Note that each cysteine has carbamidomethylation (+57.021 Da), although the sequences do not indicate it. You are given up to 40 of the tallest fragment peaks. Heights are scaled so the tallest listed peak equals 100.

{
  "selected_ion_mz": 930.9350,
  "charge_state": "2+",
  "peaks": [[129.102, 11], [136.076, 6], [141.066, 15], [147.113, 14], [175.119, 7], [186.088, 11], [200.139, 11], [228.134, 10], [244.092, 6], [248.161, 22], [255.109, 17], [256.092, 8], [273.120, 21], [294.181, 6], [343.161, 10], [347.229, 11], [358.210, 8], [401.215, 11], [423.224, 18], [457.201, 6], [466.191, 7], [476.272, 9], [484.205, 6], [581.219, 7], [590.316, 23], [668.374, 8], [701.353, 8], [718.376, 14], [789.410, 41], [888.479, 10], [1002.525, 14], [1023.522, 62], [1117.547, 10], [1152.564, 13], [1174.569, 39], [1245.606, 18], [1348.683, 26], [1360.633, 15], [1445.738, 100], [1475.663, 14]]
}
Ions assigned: 147.113 is y1 +K; 248.161 is y2 +T; 347.229 is y3 +V; 476.272 is y4 +E; 590.316 is y5 +N; 718.376 is y6 +Q; 789.410 is y7 +A; 888.479 is y8 +V; 1002.525 is y9 +N; 1117.547 is y10 +D; 1174.569 is y11 +G; 1245.606 is y12 +A; 1360.633 is y13 +D; 1475.663 is y14 +N(deam); 273.120 is b3 +GTN; 129.102 is y1-H2O; 701.353 is y6-NH3; 141.066 is b2-H2O; 255.109 is b3-H2O; 256.092 is b3-NH3; 484.205 is b5-NH3; 200.139 is NL-CO internal; 228.134 is NL internal; 244.092 is NE internal; 343.161 is NLN(deam) internal
Best match: GTNLN(deam)DAGDNVAQNEVTK
Estimated probability: 0.99
PTMs: deamidation on N5
Calculated mass: 1859.8497 Da
Precursor error: +3.1 ppm
Share of listed intensity explained: 56%
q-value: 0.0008

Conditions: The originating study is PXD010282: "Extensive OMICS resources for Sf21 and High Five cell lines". Species in the dataset: Spodoptera frugiperda and Trichoplusia ni. Sample details: strain: Sf21; material: cells; extract: tryptic peptides, high pH reversed-phase prefractionated; method: MaxQuant Andromeda peak list, HCD FTMS. The peptides result from digestion with trypsin. The software merged each recognised isotope cluster into one peak at charge 1.